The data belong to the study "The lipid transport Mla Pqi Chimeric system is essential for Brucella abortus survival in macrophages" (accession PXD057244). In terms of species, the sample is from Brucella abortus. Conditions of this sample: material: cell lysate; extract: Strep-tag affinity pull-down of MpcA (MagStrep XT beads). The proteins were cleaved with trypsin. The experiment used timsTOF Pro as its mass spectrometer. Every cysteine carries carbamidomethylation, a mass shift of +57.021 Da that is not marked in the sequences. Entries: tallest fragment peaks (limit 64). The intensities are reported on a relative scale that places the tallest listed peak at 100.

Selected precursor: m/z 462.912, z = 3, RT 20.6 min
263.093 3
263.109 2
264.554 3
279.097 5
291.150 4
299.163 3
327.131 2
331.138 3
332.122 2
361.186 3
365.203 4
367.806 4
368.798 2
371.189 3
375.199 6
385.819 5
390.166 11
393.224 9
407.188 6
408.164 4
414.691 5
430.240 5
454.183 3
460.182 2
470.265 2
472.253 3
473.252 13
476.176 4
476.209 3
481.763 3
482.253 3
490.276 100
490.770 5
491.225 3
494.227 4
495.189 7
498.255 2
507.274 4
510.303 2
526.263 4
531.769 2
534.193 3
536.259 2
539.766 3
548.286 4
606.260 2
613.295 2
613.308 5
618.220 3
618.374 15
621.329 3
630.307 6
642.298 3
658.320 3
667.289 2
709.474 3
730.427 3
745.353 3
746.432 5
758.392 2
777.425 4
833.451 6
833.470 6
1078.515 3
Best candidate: KYDFSQKPAFR (prob. 0.99)
Modifications: none
Calculated monoisotopic mass: 1385.7092 Da
Explained intensity: 56%
Bond coverage: 7 of 10
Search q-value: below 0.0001
Protein: Acyl-CoA dehydrogenase family protein (BruAb2_0626, Q577Z7)
Protein positions: 171-181
Organism: Brucella abortus
Order not fixed by the main ion series: K1-Y2, A9-R11
Labelled peaks: 393.224 is y_3, 490.276 is y_4, 618.374 is y_5, 746.432 is y_6, 833.470 is y_7, 490.770 is y_8^2, 548.286 is y_9^2, 407.188 is b_3, 473.252 is y_4-17, 365.203 is y_6-17^2, 481.763 is y_8-18^2, 482.253 is y_8-17^2, 1078.515 is y_9-17, 539.766 is y_9-17^2, 390.166 is b_3-17, 536.259 is b_4-18, 279.097 is int. YD